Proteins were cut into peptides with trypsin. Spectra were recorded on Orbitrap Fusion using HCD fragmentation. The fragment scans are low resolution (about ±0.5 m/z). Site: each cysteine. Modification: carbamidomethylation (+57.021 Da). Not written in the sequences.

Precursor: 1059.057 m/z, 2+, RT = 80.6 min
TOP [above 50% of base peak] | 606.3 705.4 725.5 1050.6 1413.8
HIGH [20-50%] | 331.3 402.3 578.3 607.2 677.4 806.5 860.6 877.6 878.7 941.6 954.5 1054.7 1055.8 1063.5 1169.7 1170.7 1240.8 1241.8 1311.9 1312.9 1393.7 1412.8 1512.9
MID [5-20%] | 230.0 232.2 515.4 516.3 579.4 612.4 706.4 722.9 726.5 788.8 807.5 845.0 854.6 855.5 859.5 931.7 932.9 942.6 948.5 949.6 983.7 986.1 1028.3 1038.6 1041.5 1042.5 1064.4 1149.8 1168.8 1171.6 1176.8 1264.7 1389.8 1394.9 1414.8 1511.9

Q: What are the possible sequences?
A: [Gln->pyro-Glu]-QVGSGGHVTAADLSEPLLAVGR
Confidence in the match: high

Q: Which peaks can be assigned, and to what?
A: y2 = 232.2, y3 = 331.3, y4 = 402.3, y5 = 515.4, a7 = 578.3, b7 = 606.3, b7 iso1 = 607.2, a8 = 677.4, b8 = 705.4, b8 iso1 = 706.4, y7 = 725.5, y7 iso1 = 726.5, b9 = 806.5, b9 iso1 = 807.5, y8 = 854.6, b10-H2O = 859.5, b10 = 877.6, y9 = 941.6, y9 iso1 = 942.6, b11 = 948.5, b11 iso1 = 949.6, y10 = 1054.7, y10 iso1 = 1055.8, b12 = 1063.5, b12 iso1 = 1064.4, y11 = 1169.7, y11 iso1 = 1170.7, b13 = 1176.8, y12 = 1240.8, y13 = 1311.9, y14 = 1412.8, y15 = 1511.9

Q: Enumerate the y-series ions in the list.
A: y2, y3, y4, y5, y7, y8, y9, y10, y11, y12, y13, y14 and y15.

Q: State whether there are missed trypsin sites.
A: Zero missed sites.

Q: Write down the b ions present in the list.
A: b7, b8, b9, b10, b11, b12 and b13.

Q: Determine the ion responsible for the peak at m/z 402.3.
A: m/z 402.3 is due to y4, that is, the last 4 residues (AVGR), charge 1+.